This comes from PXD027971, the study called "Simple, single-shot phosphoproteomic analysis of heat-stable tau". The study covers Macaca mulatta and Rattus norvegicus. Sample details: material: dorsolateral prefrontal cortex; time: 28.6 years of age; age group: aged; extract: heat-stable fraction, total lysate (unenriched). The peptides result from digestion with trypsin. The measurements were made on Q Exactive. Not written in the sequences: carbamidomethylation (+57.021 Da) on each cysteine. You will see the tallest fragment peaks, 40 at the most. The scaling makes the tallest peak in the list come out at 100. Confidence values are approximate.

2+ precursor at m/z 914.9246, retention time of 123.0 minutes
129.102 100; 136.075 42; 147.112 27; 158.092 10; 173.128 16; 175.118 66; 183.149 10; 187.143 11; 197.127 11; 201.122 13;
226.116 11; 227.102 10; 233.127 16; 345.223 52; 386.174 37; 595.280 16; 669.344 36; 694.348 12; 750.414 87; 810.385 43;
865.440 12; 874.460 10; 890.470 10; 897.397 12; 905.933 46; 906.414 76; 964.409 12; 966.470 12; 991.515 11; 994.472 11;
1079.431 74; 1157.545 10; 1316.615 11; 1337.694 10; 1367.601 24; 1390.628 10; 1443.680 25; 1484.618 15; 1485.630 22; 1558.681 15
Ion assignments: y1 (175.118), y3 (345.223), y6 (750.414), y7 (865.440), y8 (994.472), y9 (1157.545), y12 (1443.680), y13 (1558.681), b3 (386.174), b8 (964.409), b9 (1079.431), b12 (1484.618), y1-NH3 (158.092), precursor-H2O++ (905.933), precursor-NH3++ (906.414), immonium Y (136.075), b12 M+1 (1485.630)
Proposed sequence: NRDQGTYEDYLEGLR (0.99)
Modified residues: none
Calculated monoisotopic mass: 1827.8388 Da
Share of listed intensity explained: 58%
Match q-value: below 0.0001
Observed mass: 1827.835 Da